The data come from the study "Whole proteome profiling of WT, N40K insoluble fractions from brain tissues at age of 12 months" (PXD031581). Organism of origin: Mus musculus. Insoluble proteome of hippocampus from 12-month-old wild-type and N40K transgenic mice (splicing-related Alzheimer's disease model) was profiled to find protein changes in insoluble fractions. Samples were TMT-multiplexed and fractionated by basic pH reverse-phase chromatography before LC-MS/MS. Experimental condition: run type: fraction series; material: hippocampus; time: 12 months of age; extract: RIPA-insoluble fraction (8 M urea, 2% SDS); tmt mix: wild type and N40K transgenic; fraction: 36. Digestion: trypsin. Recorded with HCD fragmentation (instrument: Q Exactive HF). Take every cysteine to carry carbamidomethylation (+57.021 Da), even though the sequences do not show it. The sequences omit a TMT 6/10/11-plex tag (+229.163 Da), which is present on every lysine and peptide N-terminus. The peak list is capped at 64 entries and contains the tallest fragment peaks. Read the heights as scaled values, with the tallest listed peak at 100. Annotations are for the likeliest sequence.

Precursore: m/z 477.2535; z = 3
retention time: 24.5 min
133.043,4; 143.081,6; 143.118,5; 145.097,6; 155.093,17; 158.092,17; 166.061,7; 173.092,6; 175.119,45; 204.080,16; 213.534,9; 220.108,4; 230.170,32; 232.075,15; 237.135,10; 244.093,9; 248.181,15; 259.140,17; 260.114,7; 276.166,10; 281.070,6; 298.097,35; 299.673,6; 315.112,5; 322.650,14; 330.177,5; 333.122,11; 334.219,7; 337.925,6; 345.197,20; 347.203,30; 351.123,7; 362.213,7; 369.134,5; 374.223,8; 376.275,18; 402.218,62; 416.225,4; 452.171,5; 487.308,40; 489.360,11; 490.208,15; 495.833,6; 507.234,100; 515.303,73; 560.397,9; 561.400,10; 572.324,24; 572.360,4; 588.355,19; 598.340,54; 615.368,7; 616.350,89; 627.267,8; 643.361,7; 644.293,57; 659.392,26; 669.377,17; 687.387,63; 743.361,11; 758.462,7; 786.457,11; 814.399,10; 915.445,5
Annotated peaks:
- y1, 175.119
- y2, 276.166
- y3, 347.203
- y4, 507.234
- y5, 644.293
- y5²⁺, 322.650
- y6, 743.361
- y7, 814.399
- y8, 915.445
- b1, 345.197
- b2, 402.218
- b3, 515.303
- b4, 616.350
- b5, 687.387
- b6, 786.457
- y1-NH3, 158.092
- y2-NH3, 259.140
- y3-NH3, 330.177
- y4-NH3, 490.208
- y5-NH3, 627.267
- b4-H2O, 598.340
- b5-H2O, 669.377
- a2, 374.223
- a3, 487.308
- a4, 588.355
- a5, 659.392
- a6, 758.462
- internal TA-CO, 145.097
- internal TA, 173.092
- internal CA-CO, 204.080
- internal CA, 232.075
- internal VH, 237.135
- internal HC, 298.097
- internal CAT-H2O, 315.112
- internal CAT, 333.122
- internal HCA, 369.134
- Imm-C(cam), 133.043
- whole tag, 230.170
Best match: DGLTAVHCATR, probability 0.99
Modified residues: only the fixed ones | Formula: C56[13C]4H101N18[15N]O19S | Calculated mass: 1428.7346 Da | Precursor mass error: +2.8 ppm | Explained intensity: 81% | Bond coverage: 10 of 10 | Source protein: SH3 and multiple ankyrin repeat domains protein 3 (Shank3, Q4ACU6) | Location: 182-192 | Neutral mass: 1428.739 Da | Order not fixed by the main ion series: none